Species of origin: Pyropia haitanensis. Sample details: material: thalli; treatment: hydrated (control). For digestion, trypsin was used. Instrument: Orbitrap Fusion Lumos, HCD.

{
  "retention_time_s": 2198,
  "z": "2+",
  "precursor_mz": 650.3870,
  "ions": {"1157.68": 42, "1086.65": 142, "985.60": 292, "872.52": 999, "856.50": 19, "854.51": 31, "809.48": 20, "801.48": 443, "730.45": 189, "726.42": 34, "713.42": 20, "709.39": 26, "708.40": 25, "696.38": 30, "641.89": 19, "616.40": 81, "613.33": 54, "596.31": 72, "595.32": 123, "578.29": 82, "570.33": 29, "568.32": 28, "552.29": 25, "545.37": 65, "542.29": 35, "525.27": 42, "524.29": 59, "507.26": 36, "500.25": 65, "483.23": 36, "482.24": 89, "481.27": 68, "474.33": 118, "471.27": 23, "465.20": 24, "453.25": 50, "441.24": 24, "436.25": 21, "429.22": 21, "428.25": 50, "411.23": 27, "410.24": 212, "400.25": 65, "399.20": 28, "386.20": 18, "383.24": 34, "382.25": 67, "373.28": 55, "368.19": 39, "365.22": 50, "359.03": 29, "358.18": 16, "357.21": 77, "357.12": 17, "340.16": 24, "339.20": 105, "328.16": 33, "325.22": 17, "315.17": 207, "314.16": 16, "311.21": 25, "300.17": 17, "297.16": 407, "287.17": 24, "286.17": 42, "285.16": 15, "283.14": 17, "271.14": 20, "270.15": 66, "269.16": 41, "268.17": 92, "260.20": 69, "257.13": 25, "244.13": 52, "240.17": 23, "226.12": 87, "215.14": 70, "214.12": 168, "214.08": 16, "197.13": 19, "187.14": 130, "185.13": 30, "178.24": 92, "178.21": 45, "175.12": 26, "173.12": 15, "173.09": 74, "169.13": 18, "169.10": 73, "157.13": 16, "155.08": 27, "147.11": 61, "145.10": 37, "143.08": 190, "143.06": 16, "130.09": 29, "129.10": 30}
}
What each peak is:
129.10 → y1-H2O+
130.09 → y1-NH3+
143.08 → b2+
145.10 → AT-CO internal
147.11 → y1+
155.08 → AT-H2O internal
157.13 → IA-CO internal
173.09 → AT internal
185.13 → IA internal
214.12 → b3+
226.12 → AAT-H2O internal
244.13 → AAT internal
257.13 → AAN internal
260.20 → y2+
268.17 → ATI-H2O internal
286.17 → ATI internal
287.17 → a4+
297.16 → b4-H2O+
315.17 → b4+
328.16 → AANA internal
357.21 → y7-NH3++
373.28 → y3+
410.24 → b5-H2O+
428.25 → b5+
474.33 → y4+
481.27 → b6-H2O+
545.37 → y5+
570.33 → b7+
616.40 → y6+
713.42 → y7-NH3+
730.45 → y7+
801.48 → y8+
854.51 → y9-H2O+
872.52 → y9+
985.60 → y10+
1086.65 → y11+
1157.68 → y12+
What it could be:
* AAATIAANAATIIK (high, 99%)
Molecular formula: C57H102N16O18; Precursor error: +2.8 ppm; Cleavages seen: 12 of 13; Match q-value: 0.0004; Neutral mass: 1298.759 Da; Order taken from the database: none